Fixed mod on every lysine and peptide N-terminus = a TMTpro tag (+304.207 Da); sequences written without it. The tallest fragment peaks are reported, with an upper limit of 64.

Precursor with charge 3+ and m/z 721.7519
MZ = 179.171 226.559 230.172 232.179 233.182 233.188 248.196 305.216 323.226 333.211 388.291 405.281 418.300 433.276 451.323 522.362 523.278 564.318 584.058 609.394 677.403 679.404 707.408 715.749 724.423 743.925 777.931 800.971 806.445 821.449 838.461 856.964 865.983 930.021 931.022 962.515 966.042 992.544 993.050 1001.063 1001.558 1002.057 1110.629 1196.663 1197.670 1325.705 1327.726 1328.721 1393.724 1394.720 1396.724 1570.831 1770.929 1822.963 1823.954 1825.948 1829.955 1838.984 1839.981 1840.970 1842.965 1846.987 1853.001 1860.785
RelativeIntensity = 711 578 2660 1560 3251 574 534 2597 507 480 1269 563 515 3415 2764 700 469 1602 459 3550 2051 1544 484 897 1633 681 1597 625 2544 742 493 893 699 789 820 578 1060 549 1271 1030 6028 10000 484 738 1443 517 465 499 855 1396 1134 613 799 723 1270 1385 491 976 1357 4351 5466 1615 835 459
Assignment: QMLESNKDSAK (firm)
Modifications: only the fixed ones | Chemical formula: C74[13C]21H162N18[15N]6O29S | Monoisotopic mass: 2162.2187 Da | Error: +7.0 ppm | Share of listed intensity explained: 30% | Bond coverage: 8 of 10 | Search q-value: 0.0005 | From protein: AP-3 complex subunit beta-1 (Ap3b1, Q9Z1T1) | Residues whose order the peaks leave open: S5-K7
Assigned peaks: 451.323 y1, 522.362 y2, 609.394 y3, 724.423 y4, 679.404 y7++, 743.925 y8++, 865.983 y10++, 433.276 b1, 564.318 b2, 677.403 b3, 806.445 b4, 777.931 b8++, 821.449 b9++, 856.964 b10++, 405.281 a1, 715.749 parent-H2O+++, 305.216 whole tag

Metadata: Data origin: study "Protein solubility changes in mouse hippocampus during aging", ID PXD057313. This one is from Mus musculus. Experimental condition: run type: fraction series; material: hippocampus; fraction: 6. Digestion enzyme: trypsin. The measurements used Orbitrap Exploris 480 as the mass spectrometer and HCD for fragmentation.